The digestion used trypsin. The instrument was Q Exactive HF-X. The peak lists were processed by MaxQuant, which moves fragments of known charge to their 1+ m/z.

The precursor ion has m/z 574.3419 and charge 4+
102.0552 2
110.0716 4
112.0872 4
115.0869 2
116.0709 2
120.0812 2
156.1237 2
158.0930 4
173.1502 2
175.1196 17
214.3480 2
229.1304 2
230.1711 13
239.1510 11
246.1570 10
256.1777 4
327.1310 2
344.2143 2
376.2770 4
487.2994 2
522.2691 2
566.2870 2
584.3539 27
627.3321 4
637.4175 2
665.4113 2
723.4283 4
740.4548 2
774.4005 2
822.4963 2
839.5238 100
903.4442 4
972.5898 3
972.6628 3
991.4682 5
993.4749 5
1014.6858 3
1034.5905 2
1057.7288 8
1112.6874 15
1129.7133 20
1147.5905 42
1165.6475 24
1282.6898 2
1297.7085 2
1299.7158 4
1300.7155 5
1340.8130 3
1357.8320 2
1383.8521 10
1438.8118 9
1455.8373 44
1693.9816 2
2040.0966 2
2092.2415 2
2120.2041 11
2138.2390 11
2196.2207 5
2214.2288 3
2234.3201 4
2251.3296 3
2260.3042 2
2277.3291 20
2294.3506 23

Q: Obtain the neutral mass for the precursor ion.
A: Take the m/z, subtract 1.00728, multiply what remains by 4, and you get 2293.338 Da.

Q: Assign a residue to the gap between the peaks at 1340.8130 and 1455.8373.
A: A gap of 115.0243 fits aspartate (D), residue mass 115.0269.

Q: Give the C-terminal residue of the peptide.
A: Arginine [R].

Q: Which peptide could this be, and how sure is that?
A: [TMT6plex]-K[TMT6plex]LTGRDPNDVRPIQAR - 99%

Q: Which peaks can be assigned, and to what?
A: [(175.12, "y1"), (246.16, "y2"), (487.30, "y4"), (584.35, "y5"), (740.45, "y6"), (839.52, "y7"), (1165.65, "y10"), (1014.69, "b5"), (1129.71, "b6"), (1340.81, "b8"), (1455.84, "b9"), (158.09, "y1-NH3"), (229.13, "y2-NH3"), (723.43, "y6-NH3"), (822.50, "y7-NH3"), (1112.69, "b6-NH3"), (1438.81, "b9-NH3"), (1693.98, "b11-NH3"), (2294.35, "precursor"), (256.18, "int(VR)"), (327.13, "int(DPN)"), (112.09, "imm(R-NH3)"), (230.17, "tag ion")]

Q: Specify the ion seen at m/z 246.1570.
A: It is y2 at m/z 246.1570: the last 2 residues (AR), charge 1+.

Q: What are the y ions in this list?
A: y1, y2, y4, y5, y6, y7 and y10.